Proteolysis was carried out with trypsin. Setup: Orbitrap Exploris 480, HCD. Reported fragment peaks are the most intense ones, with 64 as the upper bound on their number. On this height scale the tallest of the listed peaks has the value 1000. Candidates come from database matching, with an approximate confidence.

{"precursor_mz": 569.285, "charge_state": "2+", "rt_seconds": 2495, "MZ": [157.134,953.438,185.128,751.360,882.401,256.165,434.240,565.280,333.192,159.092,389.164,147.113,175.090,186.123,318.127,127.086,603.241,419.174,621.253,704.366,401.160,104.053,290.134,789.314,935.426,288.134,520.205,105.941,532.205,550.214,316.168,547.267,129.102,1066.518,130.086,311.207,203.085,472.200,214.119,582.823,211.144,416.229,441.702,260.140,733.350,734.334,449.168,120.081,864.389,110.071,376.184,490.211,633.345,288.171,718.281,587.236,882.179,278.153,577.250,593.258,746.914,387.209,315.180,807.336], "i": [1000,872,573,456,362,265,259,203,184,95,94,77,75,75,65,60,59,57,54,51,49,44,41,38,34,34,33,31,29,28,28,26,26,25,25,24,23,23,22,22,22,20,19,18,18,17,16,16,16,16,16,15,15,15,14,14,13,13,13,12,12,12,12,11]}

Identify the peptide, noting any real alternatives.
ALAMWMTWK [99%]

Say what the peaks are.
{"a2": 157.134, "y7": 953.438, "b2": 185.128, "y5": 751.360, "y6": 882.401, "b3": 256.165, "y3": 434.240, "y4": 565.280, "y2": 333.192, "immonium W": 159.092, "int AMW": 389.164, "y1": 147.113, "int AM-CO": 175.090, "int MW": 318.127, "int WMT": 419.174, "immonium M": 104.053, "int MW-CO": 290.134, "y7-H2O": 935.426, "int TW": 288.134, "int AMWM": 520.205, "int MWMT": 550.214, "y2-NH3": 316.168, "y4-H2O": 547.267, "y1-H2O": 129.102, "y8": 1066.518, "y1-NH3": 130.086, "int AM": 203.085, "y3-H2O": 416.229, "y6++": 441.702, "int TW-CO": 260.140, "y5-H2O": 733.350, "y5-NH3": 734.334, "int MWM": 449.168, "y6-H2O": 864.389, "y5++": 376.184, "b4": 387.209, "y2-H2O": 315.180}

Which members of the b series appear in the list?
b2, b3 and b4.

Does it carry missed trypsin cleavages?
Zero.